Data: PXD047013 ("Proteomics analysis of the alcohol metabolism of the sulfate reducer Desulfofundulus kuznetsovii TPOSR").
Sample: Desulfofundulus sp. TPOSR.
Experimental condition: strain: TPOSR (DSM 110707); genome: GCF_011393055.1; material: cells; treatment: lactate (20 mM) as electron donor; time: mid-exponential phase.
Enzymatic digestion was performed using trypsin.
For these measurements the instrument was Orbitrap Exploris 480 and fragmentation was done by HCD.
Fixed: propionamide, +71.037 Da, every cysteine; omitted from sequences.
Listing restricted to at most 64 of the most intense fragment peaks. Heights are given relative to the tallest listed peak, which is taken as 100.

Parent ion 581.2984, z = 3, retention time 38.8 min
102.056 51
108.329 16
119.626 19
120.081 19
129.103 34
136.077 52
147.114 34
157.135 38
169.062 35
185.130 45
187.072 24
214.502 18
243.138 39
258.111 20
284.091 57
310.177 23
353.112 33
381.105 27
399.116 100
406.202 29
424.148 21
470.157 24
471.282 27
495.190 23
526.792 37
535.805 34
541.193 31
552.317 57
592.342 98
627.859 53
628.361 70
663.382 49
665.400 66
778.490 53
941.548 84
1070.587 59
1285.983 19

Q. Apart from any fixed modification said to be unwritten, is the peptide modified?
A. None.

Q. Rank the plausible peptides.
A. EGDDAALEYLINKYK
ID confidence: 0.99

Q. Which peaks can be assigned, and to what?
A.
147.11: y1 +K
310.18: y2 +Y
552.32: y4 +NK
665.40: y5 +I
778.49: y6 +L
941.55: y7 +Y
471.28: y7(2+)
1070.59: y8 +E
535.81: y8(2+)
592.34: y9(2+) +L
627.86: y10(2+) +A
663.38: y11(2+) +A
187.07: b2 +EG
129.10: y1-18
526.79: y8-18(2+)
169.06: b2-18
284.09: b3-18
399.12: b4-18
470.16: b5-18
541.19: b6-18
102.06: a1
157.14: AL-28 internal
185.13: AL internal
258.11: DAA internal
406.20: LEY internal
136.08: imm Y
628.36: y10(2+)+i

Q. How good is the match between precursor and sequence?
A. Theoretical m/z 581.2930; mass error +9.4 ppm.

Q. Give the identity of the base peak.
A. The peak at m/z 399.116 is assigned to b4-18, which represents the first 4 residues (EGDD), charge 1+ after loss of water.